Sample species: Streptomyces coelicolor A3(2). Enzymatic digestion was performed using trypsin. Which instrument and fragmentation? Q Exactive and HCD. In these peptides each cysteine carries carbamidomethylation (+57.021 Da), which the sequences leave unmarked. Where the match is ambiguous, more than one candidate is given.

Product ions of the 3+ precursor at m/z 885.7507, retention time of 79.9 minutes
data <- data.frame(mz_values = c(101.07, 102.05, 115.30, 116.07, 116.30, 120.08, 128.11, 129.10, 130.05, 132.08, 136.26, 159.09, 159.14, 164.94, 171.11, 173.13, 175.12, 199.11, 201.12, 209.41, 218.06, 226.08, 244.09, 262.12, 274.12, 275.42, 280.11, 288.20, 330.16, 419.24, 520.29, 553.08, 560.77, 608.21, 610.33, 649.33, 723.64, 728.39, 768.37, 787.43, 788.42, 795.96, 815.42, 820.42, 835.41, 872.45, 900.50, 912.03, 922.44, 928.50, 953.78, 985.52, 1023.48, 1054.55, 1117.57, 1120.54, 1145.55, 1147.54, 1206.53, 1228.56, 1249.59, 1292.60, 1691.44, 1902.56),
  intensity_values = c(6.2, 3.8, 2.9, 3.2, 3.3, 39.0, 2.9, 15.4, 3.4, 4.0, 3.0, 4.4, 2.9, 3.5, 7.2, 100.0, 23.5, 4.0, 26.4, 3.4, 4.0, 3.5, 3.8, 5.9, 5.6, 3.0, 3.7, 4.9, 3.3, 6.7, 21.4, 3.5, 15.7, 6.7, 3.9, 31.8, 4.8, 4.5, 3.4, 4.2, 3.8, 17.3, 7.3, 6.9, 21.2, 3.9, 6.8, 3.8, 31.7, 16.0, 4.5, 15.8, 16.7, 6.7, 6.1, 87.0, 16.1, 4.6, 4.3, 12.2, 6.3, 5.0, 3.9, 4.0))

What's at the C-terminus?
Arginine, R.

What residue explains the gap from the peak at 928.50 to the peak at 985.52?
The interval measures 57.02 and matches glycine (G), residue mass 57.02.

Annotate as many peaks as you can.
mz,ion
175.12,y1
288.20,y2
419.24,y3
520.29,y4
649.33,y5
835.41,y6
922.44,y7
1023.48,y8
1120.54,y9
560.77,y9^2
1249.59,y10
201.12,b2
330.16,b3
815.42,b7
928.50,b8
985.52,b9
1145.55,b10
173.13,a2
900.50,a8
171.11,int(IG)
199.11,int(PT)
218.06,int(GC)
226.08,int(NE-H2O)
244.09,int(NE)
262.12,int(FN)
274.12,int(SW)
102.05,E immonium
120.08,F immonium
159.09,W immonium

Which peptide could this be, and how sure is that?
TVESIREIGCFNEPTSWETMIR
Certainty: 99%

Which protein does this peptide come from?
tRNA (adenine(58)-N(1))-methyltransferase TrmI (SCO1651, Q9RJ57), residues 218 to 239 (other genes whose proteins hold it: 1).